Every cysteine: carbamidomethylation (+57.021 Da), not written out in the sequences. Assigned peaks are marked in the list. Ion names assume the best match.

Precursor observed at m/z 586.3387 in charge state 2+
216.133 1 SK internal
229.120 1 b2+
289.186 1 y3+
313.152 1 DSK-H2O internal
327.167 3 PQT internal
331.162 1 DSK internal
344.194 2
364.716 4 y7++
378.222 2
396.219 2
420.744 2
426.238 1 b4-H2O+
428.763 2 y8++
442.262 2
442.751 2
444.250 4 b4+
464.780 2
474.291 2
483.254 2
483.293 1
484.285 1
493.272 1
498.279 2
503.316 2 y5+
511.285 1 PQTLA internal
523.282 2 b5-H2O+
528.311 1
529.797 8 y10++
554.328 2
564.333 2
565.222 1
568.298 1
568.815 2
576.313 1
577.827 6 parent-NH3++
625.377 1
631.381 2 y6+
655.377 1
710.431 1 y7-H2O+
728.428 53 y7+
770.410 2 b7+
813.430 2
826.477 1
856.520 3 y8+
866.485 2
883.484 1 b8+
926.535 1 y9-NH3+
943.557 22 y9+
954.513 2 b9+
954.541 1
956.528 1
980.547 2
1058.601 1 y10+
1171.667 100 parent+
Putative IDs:
1) LDSKPQTLAAK [99%]
Molecular formula: C51H90N14O17
Calculated monoisotopic mass: 1170.6608 Da
Precursor error: +1.7 ppm
Share of listed intensity explained: 84%
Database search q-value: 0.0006
Termini: one end was not made by the enzyme

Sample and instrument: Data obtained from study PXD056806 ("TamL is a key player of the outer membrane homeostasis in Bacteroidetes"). The material is from Flavobacterium johnsoniae. Conditions of this sample: medium: CYE medium. Proteins were subjected to digestion with trypsin. Analysis was carried out on timsTOF Pro.